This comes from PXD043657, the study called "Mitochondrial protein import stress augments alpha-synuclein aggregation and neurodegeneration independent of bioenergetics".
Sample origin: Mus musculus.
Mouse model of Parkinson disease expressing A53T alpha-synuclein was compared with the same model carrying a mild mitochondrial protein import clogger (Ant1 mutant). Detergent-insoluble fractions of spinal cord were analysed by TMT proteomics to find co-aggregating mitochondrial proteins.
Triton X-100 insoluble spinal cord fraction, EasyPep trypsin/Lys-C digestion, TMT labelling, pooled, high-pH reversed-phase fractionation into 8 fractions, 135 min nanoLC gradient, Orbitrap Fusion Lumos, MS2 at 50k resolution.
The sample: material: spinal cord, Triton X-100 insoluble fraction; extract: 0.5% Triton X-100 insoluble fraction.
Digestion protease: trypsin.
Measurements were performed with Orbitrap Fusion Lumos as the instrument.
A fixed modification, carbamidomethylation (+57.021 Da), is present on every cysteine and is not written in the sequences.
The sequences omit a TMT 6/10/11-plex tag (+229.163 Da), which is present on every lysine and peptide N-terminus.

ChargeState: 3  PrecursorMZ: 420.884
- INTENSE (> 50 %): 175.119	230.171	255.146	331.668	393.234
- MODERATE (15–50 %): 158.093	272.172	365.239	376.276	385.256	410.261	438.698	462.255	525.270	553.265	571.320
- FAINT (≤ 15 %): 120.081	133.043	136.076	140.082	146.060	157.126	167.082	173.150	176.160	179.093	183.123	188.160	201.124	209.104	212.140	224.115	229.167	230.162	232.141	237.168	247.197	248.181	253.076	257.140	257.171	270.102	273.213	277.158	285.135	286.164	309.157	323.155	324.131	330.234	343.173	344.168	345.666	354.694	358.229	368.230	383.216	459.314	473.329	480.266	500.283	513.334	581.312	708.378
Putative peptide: YCHADIPR
Reliability: 0.99
Mods: only the fixed ones | Theoretical neutral mass: 1259.6284 Da | Protein match: Sacsin (Sacs, Q9JLC8) | Organism: Mus musculus | Neutral mass: 1259.630 Da | Stretches of unproven order: none
Fragment assignments: intact tag 230.171 | b1 393.234 | y2-NH3 255.146 | y1 175.119 | y3 385.256 | b2 553.265 | a2 525.270 | y2 272.172 | a1 365.239 | y5 571.320 | y1-NH3 158.093 | b5(2+) 438.698 | y4 500.283 | Y immonium 136.076 | C(cam) immonium 133.043 | b3(2+) 345.666 | y5(2+) 286.164 | y5-H2O(2+) 277.158 | y3-NH3 368.230 | internal-HAD 324.131 | internal-HA 209.104 | y6(2+) 354.694 | y6 708.378